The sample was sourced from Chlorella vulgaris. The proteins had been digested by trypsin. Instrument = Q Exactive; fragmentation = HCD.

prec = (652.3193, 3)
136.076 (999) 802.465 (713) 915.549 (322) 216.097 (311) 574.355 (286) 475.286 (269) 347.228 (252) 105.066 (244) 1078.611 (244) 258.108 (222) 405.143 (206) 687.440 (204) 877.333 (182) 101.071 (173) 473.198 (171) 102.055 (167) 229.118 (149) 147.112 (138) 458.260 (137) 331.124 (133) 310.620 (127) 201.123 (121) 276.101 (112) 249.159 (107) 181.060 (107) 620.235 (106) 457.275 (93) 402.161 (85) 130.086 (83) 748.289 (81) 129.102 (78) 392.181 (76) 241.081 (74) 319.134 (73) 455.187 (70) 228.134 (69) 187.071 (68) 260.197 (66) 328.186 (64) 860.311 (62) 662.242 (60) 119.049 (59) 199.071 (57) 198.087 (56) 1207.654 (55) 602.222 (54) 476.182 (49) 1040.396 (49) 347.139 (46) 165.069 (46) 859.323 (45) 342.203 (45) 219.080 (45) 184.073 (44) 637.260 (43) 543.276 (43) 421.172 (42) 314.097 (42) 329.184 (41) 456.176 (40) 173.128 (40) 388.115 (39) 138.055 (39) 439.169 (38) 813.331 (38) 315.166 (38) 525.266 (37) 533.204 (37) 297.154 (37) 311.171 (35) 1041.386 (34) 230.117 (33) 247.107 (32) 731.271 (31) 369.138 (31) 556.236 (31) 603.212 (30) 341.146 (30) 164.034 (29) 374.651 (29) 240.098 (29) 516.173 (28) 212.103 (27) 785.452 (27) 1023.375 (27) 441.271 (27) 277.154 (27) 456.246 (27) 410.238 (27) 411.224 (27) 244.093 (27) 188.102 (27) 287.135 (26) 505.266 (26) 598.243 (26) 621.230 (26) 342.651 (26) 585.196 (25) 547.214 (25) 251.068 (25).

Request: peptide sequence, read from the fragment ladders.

The precursor is at m/z 652.3193, its charge is 3+, and its neutral mass is 1953.936 Da.

y series, reading in from the C-terminus, initial value water plus a proton (19.018):
y1 147.112: +128.094 = K
y2 260.197: +113.085 = L/I
y3 347.228: +87.031 = S
y4 475.286: +128.058 = Q
y5 574.355: +99.069 = V
y6 687.440: +113.085 = L/I
y7 802.465: +115.025 = D
y8 915.549: +113.084 = L/I
y9 1078.611: +163.062 = Y
y10 1207.654: +129.043 = E
Going from the last y ion to the whole peptide (MH+): 747.29 = an unresolved gap

Beginning at a proton (1.007), read the b ions from the N-terminus:
b2 216.097: +215.090 = maybe N + T, or Q + S; order not shown
b3 331.124: +115.027 = D
b4 402.161: +71.037 = A
b5 473.198: +71.037 = A
b6 620.235: +147.037 = M(+15.99)
b7 748.289: +128.054 = Q
b8 877.333: +129.044 = E
b9 1040.396: +163.063 = Y

The steps fix <215.090>DAAM[Oxidation]QEYLDLVQSLK, where a mass stands for residues that they leave open. L stands for leucine or isoleucine, which have the same mass.

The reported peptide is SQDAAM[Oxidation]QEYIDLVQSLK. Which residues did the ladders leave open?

Gap 215.090 -> SQ (215.091)
Total: 1953.935 Da calculated, 1953.936 Da from the precursor.

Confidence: very strong, 99%
Fragment assignments: 101.07 (Q immonium) | 102.06 (E immonium) | 129.10 (y1-H2O+) | 130.09 (y1-NH3+) | 136.08 (Y immonium) | 147.11 (y1+) | 173.13 (int SL-CO) | 187.07 (int DA) | 188.10 (a2+) | 198.09 (b2-H2O+) | 199.07 (b2-NH3+) | 201.12 (int SL) | 216.10 (b2+) | 219.08 (int AM[Oxidation]) | 228.13 (int VQ) | 229.12 (int ID) | 240.10 (int QE-H2O) | 244.09 (int QD) | 249.16 (int YI-CO) | 258.11 (int QE) | 260.20 (y2+) | 276.10 (int M[Oxidation]Q) | 277.15 (int YI) | 297.15 (int VQS-H2O) | 311.17 (int QSL-H2O) | 314.10 (b3-NH3+) | 315.17 (int VQS) | 328.19 (int DLV) | 329.18 (int QSL) | 331.12 (b3+) | 342.20 (int IDL) | 347.14 (int AM[Oxidation]Q) | 347.23 (y3+) | 392.18 (int YID) | 402.16 (b4+) | 405.14 (int M[Oxidation]QE) | 421.17 (int QEY) | 441.27 (int IDLV) | 455.19 (b5-H2O+) | 456.18 (b5-NH3+) | 456.25 (int DLVQ) | 457.28 (y4-H2O+) | 458.26 (y4-NH3+) | 473.20 (b5+) | 475.29 (y4+) | 476.18 (int AM[Oxidation]QE) | 505.27 (int YIDL) | 556.24 (b6-CH4SO+) | 574.36 (y5+) | 602.22 (b6-H2O+) | 603.21 (b6-NH3+) | 620.24 (b6+) | 687.44 (y6+) | 731.27 (b7-NH3+) | 748.29 (b7+) | 802.47 (y7+) | 813.33 (b8-CH4SO+) | 859.32 (b8-H2O+) | 860.31 (b8-NH3+) | 877.33 (b8+) | 915.55 (y8+) | 1023.38 (b9-NH3+) | 1040.40 (b9+) | 1078.61 (y9+) | 1207.65 (y10+)